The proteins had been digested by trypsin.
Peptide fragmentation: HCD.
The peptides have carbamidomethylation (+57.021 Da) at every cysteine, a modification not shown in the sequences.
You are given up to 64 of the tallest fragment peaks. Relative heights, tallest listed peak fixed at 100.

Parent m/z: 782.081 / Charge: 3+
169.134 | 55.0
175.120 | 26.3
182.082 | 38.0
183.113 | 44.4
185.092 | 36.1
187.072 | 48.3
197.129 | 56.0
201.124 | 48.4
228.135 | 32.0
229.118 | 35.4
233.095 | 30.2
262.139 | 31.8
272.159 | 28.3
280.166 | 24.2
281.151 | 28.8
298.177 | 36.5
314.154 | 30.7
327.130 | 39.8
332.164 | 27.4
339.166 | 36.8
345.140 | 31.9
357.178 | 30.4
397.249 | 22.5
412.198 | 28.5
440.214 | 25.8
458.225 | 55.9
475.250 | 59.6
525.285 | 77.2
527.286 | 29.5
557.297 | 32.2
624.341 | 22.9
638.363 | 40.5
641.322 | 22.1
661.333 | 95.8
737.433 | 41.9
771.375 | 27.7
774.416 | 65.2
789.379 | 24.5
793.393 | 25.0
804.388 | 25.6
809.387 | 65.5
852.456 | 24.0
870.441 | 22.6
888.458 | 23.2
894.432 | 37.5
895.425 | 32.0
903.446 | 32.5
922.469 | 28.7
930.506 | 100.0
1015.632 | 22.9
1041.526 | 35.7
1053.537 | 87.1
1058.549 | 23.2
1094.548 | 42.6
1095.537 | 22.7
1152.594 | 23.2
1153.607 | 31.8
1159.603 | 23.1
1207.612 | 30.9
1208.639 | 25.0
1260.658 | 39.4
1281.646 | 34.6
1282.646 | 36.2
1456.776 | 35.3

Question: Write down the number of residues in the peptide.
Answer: Number of residues: 22.

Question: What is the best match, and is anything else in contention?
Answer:
1) ADTGIVTMVPVTTQGVIWNVDK (confidence 0.99)

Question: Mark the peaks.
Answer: y2 at 262.139, y4 at 475.250, y5 at 661.333, y6 at 774.416, y8 at 930.506, y9 at 1058.549, y10 at 1159.603, y11 at 1260.658, y13 at 1456.776, b2 at 187.072, b4 at 345.140, b5 at 458.225, b6 at 557.297, b8 at 789.379, b9 at 888.458, y9-NH3 at 1041.526, b4-H2O at 327.130, b5-H2O at 440.214, b8-H2O at 771.375, b9-H2O at 870.441, int(TGI) at 272.159, int(PVT-H2O) at 280.166, int(PVT) at 298.177, int(VTM-H2O) at 314.154, int(VTM) at 332.164, int(PVTTQ) at 527.286

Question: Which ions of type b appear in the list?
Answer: b2, b4, b5, b6, b8 and b9.

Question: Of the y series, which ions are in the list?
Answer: y2, y4, y5, y6, y8, y9, y10, y11 and y13.